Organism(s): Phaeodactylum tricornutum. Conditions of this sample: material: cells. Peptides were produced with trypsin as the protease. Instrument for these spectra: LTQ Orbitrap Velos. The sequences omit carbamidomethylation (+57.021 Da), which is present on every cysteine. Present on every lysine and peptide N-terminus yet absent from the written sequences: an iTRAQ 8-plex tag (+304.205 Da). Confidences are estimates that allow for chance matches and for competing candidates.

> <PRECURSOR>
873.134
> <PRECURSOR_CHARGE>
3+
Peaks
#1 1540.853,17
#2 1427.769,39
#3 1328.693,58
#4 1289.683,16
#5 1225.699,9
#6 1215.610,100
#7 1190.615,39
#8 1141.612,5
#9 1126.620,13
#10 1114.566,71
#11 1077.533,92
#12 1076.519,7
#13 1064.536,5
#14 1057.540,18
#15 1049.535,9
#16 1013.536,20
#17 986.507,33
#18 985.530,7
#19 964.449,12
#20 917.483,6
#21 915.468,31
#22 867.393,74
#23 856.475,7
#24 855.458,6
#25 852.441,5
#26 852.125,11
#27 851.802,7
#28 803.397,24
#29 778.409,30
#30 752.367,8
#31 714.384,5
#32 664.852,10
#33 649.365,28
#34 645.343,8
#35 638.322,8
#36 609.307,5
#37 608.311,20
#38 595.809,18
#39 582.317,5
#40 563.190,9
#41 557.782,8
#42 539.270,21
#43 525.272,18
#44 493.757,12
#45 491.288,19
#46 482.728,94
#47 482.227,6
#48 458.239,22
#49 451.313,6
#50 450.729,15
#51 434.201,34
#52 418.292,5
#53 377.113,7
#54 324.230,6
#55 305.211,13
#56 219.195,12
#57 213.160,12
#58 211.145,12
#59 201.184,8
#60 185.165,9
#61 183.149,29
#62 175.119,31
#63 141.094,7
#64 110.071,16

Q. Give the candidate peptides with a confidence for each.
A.
1) WM[+15.9949]NDPIIVLTGAAHEFLVDR, probability 0.99

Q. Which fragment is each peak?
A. [(175.12, "y1"), (649.37, "y5"), (778.41, "y6"), (915.47, "y7"), (458.24, "y7^2"), (986.51, "y8"), (493.76, "y8^2"), (1057.54, "y9"), (1114.57, "y10"), (557.78, "y10^2"), (1215.61, "y11"), (608.31, "y11^2"), (1328.69, "y12"), (664.85, "y12^2"), (1427.77, "y13"), (714.38, "y13^2"), (1540.85, "y14"), (491.29, "b1"), (638.32, "b2"), (752.37, "b3"), (867.39, "b4"), (964.45, "b5"), (1077.53, "b6"), (1190.62, "b7"), (1289.68, "b8"), (803.40, "b4-CH4SO"), (1013.54, "b6-CH4SO"), (1126.62, "b7-CH4SO"), (1049.54, "b16-H2O^2"), (851.80, "p-CH4SO^3"), (183.15, "PI-CO internal"), (185.17, "IV-CO internal"), (211.15, "PI internal"), (213.16, "IV internal"), (324.23, "PII internal"), (377.11, "M[+15.9949]ND internal"), (110.07, "immonium H"), (305.21, "tag ion")]

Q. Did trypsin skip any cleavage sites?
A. Count: 0.

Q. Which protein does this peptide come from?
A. Uncharacterized protein (PTTT1_LOCUS22019, A0A8J9T2V9), residues 516 to 535.

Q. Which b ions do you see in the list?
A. b1, b2, b3, b4, b5, b6, b7 and b8.